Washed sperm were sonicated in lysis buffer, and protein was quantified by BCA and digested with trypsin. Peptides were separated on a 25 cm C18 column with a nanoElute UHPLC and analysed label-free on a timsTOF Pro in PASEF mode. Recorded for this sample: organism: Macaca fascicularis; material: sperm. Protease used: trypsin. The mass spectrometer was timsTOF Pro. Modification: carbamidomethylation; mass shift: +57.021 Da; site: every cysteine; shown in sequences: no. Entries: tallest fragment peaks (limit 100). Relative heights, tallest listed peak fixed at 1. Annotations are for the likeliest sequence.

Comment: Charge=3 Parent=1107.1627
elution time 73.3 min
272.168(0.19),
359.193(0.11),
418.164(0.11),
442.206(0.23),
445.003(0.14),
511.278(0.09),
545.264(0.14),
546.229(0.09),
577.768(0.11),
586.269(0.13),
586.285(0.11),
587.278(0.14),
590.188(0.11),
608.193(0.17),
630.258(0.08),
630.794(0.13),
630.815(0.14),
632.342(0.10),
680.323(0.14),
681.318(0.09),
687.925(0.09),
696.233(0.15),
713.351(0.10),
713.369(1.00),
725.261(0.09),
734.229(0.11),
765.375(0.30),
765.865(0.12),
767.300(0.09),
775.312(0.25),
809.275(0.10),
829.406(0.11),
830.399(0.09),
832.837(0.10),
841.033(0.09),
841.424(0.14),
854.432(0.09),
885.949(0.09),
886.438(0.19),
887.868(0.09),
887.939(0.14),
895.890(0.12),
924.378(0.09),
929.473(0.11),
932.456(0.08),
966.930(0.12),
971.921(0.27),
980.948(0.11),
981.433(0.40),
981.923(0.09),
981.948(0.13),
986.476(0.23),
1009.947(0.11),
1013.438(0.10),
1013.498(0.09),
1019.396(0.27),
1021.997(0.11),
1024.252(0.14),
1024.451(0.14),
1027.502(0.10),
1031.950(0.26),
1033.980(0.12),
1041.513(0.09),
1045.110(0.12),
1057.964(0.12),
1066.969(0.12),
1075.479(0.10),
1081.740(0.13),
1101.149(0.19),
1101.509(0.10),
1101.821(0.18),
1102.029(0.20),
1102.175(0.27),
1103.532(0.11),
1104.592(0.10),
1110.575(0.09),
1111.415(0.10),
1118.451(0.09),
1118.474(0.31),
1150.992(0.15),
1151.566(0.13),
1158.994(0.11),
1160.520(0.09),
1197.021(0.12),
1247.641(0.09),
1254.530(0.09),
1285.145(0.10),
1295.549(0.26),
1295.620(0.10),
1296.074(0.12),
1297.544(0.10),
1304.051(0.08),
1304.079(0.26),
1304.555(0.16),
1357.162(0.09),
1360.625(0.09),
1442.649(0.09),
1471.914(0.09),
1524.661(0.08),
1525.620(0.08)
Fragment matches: 272.17 = y2, 713.37 = y6, 841.42 = y7, 586.29 = y10++, 680.32 = y12++, 765.38 = y14++, 829.41 = y15++, 885.95 = y16++, 1101.51 = y20++, 608.19 = b6, 809.28 = b9, 1019.40 = b11, 1118.47 = b12, 577.77 = y10-NH3++, 590.19 = b6-H2O, 734.23 = b8-H2O, 1101.15 = parent-H2O+++, 359.19 = int GITS, 442.21 = int PCAL
Peptide call: STCSGDSGGPLVCDGVLQGITSWGSQPCALPR
Estimated probability: 90%
Alternatives: none
Mods: only the fixed ones
Precursor error: -12.2 ppm
Matched intensity: 28%
Cleavages seen: 12 of 31
Precursor neutral mass: 3318.466 Da